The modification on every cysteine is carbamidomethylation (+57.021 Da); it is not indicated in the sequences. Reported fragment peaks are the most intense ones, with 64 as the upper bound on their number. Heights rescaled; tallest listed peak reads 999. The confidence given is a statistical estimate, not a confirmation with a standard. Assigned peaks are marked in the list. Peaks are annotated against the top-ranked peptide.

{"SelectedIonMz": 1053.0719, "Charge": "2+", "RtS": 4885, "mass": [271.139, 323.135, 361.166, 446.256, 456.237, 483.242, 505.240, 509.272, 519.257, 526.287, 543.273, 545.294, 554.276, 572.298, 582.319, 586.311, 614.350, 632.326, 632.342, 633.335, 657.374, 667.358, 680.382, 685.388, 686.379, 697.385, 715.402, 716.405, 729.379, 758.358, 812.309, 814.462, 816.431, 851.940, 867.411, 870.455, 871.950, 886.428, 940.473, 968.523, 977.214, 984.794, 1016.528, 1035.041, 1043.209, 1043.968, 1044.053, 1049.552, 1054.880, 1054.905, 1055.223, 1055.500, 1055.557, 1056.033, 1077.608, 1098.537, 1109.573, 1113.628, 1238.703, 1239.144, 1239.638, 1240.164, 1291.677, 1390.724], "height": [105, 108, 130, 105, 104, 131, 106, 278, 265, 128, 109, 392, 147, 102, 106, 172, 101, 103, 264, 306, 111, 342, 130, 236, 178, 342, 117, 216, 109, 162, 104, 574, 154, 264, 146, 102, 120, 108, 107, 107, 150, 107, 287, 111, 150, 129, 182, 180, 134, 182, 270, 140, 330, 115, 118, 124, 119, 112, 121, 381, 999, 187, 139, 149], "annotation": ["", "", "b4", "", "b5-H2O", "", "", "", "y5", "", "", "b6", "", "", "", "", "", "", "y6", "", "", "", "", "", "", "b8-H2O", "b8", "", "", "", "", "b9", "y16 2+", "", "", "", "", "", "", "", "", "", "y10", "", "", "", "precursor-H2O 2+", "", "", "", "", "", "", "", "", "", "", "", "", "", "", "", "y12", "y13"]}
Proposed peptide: TGTTIAGLVFQDGVILGADTR
Certainty: 0.90
PTMs: none; Elemental formula: C92H153N25O31; Monoisotopic mass: 2104.1164 Da; Mass error: +6.1 ppm; Bond coverage: 8 of 20; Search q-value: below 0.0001; Source protein: Proteasome subunit beta type-10 (PSMB10, P40306); Position in protein: 38-58; Observed mass: 2104.129 Da; Stretches of unproven order: T1-T4, G7-L8, F10-Q11, D12-I15, G17-R21

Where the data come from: The sample was sourced from Homo sapiens. The sample: material: esophagogastric junction tissue. Cleaved with trypsin. The instrument was autoflex.